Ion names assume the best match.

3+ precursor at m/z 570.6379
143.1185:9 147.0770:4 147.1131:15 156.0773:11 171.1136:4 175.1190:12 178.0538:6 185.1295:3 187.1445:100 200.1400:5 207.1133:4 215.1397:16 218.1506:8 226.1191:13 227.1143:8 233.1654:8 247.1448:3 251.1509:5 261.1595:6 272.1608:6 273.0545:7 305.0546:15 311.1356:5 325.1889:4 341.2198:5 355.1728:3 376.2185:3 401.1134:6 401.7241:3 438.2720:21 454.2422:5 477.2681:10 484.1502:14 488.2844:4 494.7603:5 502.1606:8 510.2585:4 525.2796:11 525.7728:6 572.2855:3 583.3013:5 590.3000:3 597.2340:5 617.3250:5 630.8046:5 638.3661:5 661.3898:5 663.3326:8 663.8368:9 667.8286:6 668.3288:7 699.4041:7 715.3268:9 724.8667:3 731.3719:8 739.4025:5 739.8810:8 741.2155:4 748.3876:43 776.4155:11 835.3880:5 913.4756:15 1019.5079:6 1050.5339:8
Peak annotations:
- 147.11: y1
- 218.15: y2
- 376.22: y4
- 477.27: y5
- 661.39: y7
- 776.42: y8
- 913.48: y9
- 1050.53: y10
- 525.77: y10²⁺
- 663.33: y12²⁺
- 748.39: y14²⁺
- 215.14: b2
- 272.16: b3
- 617.33: b11²⁺
- 200.14: y2-H2O
- 739.88: y14-NH3²⁺
- 187.14: a2
- 143.12: internal LG-CO
- 171.11: internal LG
- 185.13: internal AI
- 233.17: internal LF-CO
- 261.16: internal LF
- 663.84: y12²⁺+i
Putative peptide: TLGLFQHHDAITGTAK
Probability correct: 0.99
PTMs: none | Chemical formula: C76H120N22O23 | Theoretical neutral mass: 1708.8897 Da | Matched intensity: 53% | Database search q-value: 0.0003 | Observed mass: 1708.892 Da | Residues whose order the peaks leave open: T1-L2, F5-Q6, A10-I11, G13-T14

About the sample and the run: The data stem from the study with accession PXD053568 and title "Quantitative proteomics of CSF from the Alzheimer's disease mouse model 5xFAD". Sample source (organism): Mus musculus. The study tests how amyloid pathology in the 5xFAD Alzheimer's disease mouse model changes the cerebrospinal fluid proteome, using an improved CSF collection method. CSF from 7-month-old 5xFAD mice and wild-type littermates (n = 5 each) was analysed by label-free LC-MS/MS with both data-dependent and data-independent acquisition. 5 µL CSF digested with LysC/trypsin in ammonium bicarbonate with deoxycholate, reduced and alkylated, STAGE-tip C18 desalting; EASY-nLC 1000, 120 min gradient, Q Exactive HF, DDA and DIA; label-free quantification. Sample conditions: material: cerebrospinal fluid. Proteolysis: trypsin. Mass spectrometer Q Exactive HF, fragmentation HCD.